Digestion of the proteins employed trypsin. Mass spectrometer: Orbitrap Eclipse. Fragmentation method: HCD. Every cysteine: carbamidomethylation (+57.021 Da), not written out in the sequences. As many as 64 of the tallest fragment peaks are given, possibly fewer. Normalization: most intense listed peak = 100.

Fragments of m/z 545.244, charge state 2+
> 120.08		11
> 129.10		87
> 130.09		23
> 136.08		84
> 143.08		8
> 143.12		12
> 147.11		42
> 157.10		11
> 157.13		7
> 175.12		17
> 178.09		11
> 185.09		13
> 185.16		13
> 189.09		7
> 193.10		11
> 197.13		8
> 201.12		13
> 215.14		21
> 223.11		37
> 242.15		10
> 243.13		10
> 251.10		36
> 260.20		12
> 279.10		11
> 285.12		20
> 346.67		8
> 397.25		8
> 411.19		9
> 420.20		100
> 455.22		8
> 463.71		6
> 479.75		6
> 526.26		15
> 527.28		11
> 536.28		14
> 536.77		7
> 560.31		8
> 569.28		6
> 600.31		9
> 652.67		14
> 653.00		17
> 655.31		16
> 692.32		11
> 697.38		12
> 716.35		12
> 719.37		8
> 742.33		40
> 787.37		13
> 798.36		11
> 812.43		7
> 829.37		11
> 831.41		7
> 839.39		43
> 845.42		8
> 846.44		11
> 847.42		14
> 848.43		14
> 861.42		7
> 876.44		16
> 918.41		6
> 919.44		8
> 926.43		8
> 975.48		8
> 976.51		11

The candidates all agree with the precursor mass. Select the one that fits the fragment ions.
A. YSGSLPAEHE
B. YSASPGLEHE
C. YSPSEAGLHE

It is C, YSPSEAGLHE.

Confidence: firm
Peak annotations: 285.12 (y2), 455.22 (y4), 526.26 (y5), 655.31 (y6), 742.33 (y7), 839.39 (y8), 420.20 (y8²⁺), 926.43 (y9), 463.71 (y9²⁺), 251.10 (b2), 411.19 (y8-H2O²⁺), 223.11 (a2), 157.10 (internal SP-CO), 185.09 (internal SP), 242.15 (internal AGL), 136.08 (immonium Y)